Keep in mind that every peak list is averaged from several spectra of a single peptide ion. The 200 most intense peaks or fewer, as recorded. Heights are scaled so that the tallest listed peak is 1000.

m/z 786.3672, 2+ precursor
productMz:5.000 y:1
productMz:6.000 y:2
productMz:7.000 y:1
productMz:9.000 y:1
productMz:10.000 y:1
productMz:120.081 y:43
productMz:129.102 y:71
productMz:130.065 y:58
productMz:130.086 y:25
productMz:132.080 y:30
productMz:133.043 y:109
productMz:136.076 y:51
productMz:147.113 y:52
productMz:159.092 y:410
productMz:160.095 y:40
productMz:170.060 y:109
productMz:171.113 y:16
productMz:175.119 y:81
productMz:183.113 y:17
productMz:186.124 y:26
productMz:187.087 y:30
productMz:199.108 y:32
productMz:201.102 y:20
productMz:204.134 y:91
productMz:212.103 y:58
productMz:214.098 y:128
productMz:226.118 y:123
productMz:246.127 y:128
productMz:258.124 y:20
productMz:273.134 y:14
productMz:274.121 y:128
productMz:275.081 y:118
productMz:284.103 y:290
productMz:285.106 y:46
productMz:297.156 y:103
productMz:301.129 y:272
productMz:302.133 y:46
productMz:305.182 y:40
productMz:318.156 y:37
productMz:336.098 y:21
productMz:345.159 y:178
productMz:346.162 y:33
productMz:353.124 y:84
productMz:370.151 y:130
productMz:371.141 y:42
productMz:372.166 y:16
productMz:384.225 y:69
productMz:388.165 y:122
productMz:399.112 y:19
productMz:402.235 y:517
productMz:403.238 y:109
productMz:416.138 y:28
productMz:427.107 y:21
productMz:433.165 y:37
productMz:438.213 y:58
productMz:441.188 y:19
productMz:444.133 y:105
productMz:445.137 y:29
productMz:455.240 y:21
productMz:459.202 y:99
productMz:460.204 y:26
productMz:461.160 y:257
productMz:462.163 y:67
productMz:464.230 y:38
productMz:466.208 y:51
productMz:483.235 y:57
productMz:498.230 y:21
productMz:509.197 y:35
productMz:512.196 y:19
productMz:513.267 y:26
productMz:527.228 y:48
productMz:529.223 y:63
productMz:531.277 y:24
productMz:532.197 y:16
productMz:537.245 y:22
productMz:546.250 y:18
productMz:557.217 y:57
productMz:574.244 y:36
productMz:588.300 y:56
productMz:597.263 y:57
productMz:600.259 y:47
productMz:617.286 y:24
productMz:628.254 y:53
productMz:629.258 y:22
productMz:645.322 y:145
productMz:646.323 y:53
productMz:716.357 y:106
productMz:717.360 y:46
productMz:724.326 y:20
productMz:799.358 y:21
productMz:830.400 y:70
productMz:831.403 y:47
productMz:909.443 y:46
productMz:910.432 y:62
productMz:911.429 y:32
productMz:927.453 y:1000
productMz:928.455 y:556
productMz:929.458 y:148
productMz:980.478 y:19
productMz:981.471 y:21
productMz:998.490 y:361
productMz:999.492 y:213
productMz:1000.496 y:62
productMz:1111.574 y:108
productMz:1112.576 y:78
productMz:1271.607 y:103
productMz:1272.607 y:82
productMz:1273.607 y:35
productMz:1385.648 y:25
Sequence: WNC(cam)LAPNAGGEPTGK 99%
Modified residues: carbamidomethylation on C3; Formula: C67H102N20O22S; Monoisotopic mass: 1570.7198 Da; Intensity explained: 81%; Source protein: Superoxide dismutase [Fe] (sodB, P0AGD3); Protein positions: 78-92; Species: Escherichia coli
Fragment matches:
129.102  y1-H2O
130.086  y1-NH3
133.043  imm. C(cam)
147.113  y1
159.092  imm. W
160.095  imm. W iso1
171.113  internal-PT-CO
186.124  y2-H2O
199.108  internal-PT
204.134  y2
212.103  internal-PN
246.127  internal-C(cam)L-CO
273.134  a2
274.121  internal-C(cam)L
275.081  internal-NC(cam)
284.103  b2-NH3
285.106  b2-NH3 iso1
301.129  b2
302.133  b2 iso1
305.182  y3
345.159  internal-C(cam)LA
346.162  internal-C(cam)LA iso1
384.225  y4-H2O
388.165  internal-NC(cam)L
402.235  y4
403.238  y4 iso1
433.165  a3
444.133  b3-NH3
445.137  b3-NH3 iso1
459.202  internal-NC(cam)LA
460.204  internal-NC(cam)LA iso1
461.160  b3
462.163  b3 iso1
464.230  y10++
513.267  y5-H2O
531.277  y5
546.250  a4
557.217  b4-NH3
574.244  b4
588.300  y6
628.254  b5-NH3
629.258  b5-NH3 iso1
645.322  y7
646.323  y7 iso1
716.357  y8
717.360  y8 iso1
724.326  b6-H2O
830.400  y9
831.403  y9 iso1
909.443  y10-H2O
910.432  y10-NH3
911.429  y10-NH3 iso1
927.453  y10
928.455  y10 iso1
929.458  y10 iso2
980.478  y11-H2O
981.471  y11-NH3
998.490  y11
999.492  y11 iso1
1000.496  y11 iso2
1111.574  y12
1112.576  y12 iso1
1271.607  y13
1272.607  y13 iso1
1273.607  y13 iso2
1385.648  y14

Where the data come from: The sample was taken from Escherichia coli. Tandem mass spectra were obtained by HCD.